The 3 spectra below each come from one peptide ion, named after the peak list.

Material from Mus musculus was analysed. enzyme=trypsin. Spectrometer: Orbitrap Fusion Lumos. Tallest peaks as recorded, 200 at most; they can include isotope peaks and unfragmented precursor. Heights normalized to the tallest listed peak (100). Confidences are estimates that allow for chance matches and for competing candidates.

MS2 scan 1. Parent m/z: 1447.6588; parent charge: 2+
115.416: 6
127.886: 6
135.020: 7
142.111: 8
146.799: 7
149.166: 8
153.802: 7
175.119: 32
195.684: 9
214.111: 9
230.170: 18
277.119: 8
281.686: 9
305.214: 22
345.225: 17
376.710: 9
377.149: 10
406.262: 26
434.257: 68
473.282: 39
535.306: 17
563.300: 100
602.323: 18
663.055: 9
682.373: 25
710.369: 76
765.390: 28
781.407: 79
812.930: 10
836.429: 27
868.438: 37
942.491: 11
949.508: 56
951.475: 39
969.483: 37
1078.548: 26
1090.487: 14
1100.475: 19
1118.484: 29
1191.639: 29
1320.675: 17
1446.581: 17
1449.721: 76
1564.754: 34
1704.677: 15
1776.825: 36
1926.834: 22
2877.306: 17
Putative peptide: [+304.2071]-EEFASTC[+45.9877]PDDEEIELAYEQVAR, 90%
Ions assigned: [(175.119, "y1"), (345.225, "y3"), (473.282, "y4"), (602.323, "y5"), (765.390, "y6"), (836.429, "y7"), (949.508, "y8"), (1078.548, "y9"), (1191.639, "y10"), (1320.675, "y11"), (1449.721, "y12"), (1564.754, "y13"), (1776.825, "y15"), (434.257, "b1"), (563.300, "b2"), (710.369, "b3"), (781.407, "b4"), (868.438, "b5"), (969.483, "b6"), (1118.484, "b7"), (951.475, "b6-H2O"), (1100.475, "b7-H2O"), (406.262, "a1"), (535.306, "a2"), (682.373, "a3"), (1090.487, "a7"), (277.119, "internal EF"), (305.214, "tag ion")]

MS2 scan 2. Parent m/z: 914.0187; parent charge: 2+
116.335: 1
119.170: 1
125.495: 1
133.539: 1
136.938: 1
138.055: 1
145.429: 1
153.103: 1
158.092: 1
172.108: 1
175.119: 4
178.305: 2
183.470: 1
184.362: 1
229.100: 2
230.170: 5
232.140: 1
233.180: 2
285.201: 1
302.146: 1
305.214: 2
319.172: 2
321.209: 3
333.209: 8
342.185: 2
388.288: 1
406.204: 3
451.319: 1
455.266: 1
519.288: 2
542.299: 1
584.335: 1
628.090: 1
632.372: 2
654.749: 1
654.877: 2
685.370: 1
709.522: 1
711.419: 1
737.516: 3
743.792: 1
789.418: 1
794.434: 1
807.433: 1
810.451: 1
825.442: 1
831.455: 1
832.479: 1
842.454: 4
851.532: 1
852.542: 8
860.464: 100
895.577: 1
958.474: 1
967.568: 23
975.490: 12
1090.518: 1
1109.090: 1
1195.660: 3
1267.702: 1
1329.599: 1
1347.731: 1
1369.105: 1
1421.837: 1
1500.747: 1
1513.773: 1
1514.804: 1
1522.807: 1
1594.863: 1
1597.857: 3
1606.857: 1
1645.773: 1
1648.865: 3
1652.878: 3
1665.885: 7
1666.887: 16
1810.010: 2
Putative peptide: [TMTpro]-K[TMTpro]DDPMLLSSGR, 99%
Ions assigned: [(175.119, "y1"), (232.140, "y2"), (319.172, "y3"), (406.204, "y4"), (519.288, "y5"), (632.372, "y6"), (860.464, "y8"), (975.490, "y9"), (1090.518, "y10"), (737.516, "b1"), (852.542, "b2"), (967.568, "b3"), (1195.660, "b5"), (654.877, "b6++"), (1421.837, "b7"), (711.419, "b7++"), (158.092, "y1-NH3"), (302.146, "y3-NH3"), (842.454, "y8-H2O"), (709.522, "a1"), (229.100, "internal PM"), (342.185, "internal PML"), (455.266, "internal PMLL"), (542.299, "internal PMLLS"), (305.214, "tag ion")]

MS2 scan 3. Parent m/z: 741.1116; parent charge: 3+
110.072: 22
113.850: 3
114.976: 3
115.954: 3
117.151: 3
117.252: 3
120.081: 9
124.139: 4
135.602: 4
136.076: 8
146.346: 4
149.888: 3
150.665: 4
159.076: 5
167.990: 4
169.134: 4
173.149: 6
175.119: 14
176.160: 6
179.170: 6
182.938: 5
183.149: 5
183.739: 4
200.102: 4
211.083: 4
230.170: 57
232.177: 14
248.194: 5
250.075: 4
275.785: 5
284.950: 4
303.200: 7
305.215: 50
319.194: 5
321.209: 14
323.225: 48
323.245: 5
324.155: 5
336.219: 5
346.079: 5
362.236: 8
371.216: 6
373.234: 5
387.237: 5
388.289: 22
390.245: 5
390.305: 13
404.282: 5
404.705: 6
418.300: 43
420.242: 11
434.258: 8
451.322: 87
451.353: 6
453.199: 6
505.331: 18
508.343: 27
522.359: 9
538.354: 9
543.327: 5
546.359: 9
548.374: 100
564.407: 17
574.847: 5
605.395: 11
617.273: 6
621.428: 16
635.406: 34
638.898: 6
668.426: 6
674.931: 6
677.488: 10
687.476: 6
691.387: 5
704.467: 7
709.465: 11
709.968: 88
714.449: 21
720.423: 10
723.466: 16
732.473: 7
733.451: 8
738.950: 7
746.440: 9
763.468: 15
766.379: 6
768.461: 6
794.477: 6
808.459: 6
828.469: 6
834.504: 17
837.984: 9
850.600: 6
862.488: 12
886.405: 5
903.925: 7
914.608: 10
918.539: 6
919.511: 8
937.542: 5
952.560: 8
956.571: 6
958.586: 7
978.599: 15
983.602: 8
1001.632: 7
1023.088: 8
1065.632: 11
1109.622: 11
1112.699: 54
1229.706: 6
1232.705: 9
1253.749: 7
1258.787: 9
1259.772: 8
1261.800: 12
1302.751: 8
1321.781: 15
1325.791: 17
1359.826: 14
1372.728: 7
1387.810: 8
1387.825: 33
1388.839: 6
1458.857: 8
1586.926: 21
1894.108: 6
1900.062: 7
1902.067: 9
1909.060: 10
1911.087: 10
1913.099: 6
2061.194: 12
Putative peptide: [TMTpro]-LK[TMTpro]FDFQAQSPK[TMTpro], 99%
Ions assigned: [(451.322, "y1"), (548.374, "y2"), (635.406, "y3"), (763.468, "y4"), (834.504, "y5"), (1109.622, "y7"), (418.300, "b1"), (850.600, "b2"), (1112.699, "b4"), (1259.772, "b5"), (1387.825, "b6"), (1458.857, "b7"), (1586.926, "b8"), (746.440, "y4-NH3"), (373.234, "y4-H2O++"), (828.469, "b9-H2O++"), (390.305, "a1"), (1359.826, "a6"), (120.081, "imm(F)"), (305.215, "tag ion"), (1388.839, "b6 isotope")]